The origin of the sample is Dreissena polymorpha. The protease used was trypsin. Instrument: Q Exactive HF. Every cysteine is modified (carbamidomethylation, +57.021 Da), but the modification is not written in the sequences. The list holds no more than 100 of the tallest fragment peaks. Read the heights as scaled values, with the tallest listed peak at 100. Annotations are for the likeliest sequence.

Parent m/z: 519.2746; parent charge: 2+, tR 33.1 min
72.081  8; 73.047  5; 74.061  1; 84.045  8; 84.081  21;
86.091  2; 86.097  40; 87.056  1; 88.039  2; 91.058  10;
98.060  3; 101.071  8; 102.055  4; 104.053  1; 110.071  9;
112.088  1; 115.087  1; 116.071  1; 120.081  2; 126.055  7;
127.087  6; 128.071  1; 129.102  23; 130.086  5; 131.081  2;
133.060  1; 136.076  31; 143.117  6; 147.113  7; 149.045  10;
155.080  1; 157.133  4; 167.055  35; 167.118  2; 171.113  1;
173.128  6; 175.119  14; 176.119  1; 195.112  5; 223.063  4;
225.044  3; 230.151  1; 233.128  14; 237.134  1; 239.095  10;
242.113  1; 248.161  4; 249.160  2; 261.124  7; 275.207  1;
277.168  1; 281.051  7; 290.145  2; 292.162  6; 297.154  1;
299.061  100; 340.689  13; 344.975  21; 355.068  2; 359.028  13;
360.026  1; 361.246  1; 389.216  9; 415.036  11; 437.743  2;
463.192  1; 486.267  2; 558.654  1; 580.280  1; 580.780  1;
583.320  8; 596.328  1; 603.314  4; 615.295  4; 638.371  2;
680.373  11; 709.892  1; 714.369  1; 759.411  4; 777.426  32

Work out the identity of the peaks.
175.119 → y1
290.145 → y2
389.216 → y3
486.267 → y4
583.320 → y5
292.162 → y5++
680.373 → y6
340.689 → y6++
777.426 → y7
437.743 → y8++
261.124 → b2
759.411 → y7-H2O
233.128 → a2
603.314 → internal PPPPVD
72.081 → imm(V)
88.039 → imm(D)
112.088 → imm(R-NH3)
136.076 → imm(Y)

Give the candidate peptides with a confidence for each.
YPPPPPVDR
Conf.: 99%
Other candidates: -